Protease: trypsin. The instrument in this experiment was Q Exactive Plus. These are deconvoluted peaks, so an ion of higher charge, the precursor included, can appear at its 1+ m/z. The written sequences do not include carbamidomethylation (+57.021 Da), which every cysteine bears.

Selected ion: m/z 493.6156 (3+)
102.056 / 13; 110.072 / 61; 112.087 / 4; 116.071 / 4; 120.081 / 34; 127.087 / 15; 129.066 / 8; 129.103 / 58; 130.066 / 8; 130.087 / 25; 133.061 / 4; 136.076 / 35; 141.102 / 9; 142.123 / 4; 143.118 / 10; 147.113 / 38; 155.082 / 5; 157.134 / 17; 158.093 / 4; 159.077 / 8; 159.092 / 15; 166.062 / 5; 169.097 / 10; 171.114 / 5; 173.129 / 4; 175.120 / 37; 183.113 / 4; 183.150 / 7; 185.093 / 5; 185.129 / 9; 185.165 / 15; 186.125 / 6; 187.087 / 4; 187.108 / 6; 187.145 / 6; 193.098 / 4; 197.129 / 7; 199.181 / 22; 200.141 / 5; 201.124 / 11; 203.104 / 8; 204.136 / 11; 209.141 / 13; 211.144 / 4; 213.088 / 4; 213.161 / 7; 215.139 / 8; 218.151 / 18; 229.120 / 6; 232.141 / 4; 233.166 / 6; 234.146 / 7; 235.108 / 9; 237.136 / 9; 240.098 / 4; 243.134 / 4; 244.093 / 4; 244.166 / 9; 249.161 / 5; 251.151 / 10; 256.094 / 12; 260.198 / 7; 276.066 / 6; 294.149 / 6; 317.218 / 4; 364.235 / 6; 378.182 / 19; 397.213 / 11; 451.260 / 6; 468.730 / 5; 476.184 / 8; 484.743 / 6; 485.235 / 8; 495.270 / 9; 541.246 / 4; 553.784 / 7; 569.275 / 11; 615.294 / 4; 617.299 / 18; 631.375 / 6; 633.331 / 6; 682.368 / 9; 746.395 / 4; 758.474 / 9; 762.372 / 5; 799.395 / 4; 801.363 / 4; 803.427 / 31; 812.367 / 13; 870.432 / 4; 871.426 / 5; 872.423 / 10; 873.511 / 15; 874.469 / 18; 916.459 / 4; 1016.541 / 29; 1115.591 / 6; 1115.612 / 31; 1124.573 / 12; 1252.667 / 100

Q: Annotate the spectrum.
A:
- y1 +K, 147.113
- y2 +G, 204.136
- y3 +L, 317.218
- y8²⁺, 451.260
- y9 +D, 1016.541
- y10 +V, 1115.612
- y11 +H, 1252.667
- b3 +IIH, 364.235
- y1-H2O, 129.103
- y1-NH3, 130.087
- y2-H2O, 186.125
- y2-NH3, 187.108
- a2, 199.181
- imm. E, 102.056
- imm. H, 110.072
- imm. R-NH3, 112.087

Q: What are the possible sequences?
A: IIHVDIDRAELGK
Conf.: 0.99

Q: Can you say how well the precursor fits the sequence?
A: Using the theoretical m/z of 493.6157, one obtains an error of -0.2 ppm.